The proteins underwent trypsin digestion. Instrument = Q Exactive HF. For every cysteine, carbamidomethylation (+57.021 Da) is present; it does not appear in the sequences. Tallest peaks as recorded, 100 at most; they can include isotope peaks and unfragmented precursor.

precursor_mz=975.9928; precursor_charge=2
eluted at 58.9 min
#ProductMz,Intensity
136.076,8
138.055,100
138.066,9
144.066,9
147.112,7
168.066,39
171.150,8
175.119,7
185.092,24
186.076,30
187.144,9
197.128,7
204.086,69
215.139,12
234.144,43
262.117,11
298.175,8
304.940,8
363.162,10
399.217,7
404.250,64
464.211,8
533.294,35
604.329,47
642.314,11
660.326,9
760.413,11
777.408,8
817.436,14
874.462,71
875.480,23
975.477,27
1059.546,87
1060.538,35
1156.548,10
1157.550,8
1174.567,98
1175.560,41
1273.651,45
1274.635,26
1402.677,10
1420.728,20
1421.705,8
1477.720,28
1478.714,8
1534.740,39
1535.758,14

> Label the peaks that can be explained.
147.112 y1 +K
234.144 y2 +S
404.250 y4 +GL
533.294 y5 +E
604.329 y6 +A
760.413 y8 +GV
817.436 y9 +G
874.462 y10 +G
1059.546 y12 +GQ
1174.567 y13 +D
1273.651 y14 +V
1420.728 y15 +F
1477.720 y16 +G
1534.740 y17 +G
215.139 b2 +LT
777.408 b8
1156.548 y13-H2O
1402.677 y15-H2O
197.128 b2-H2O
298.175 b3-H2O
399.217 b4-H2O
660.326 b7-H2O
187.144 a2
262.117 int. GGF
363.162 int. TGGF
1157.550 y13-H2O+i
1175.560 y13+i
1478.714 y16+i

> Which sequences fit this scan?
LTTTGGFVDGQGGGVAEGLSK (confidence 0.99)

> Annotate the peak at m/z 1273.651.
The ion observed at m/z 1273.651 is y14. It represents the last 14 residues (VDGQGGGVAEGLSK), charge 1+.

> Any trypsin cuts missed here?
No.

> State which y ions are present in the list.
y1, y2, y4, y5, y6, y8, y9, y10, y12, y13, y14, y15, y16 and y17.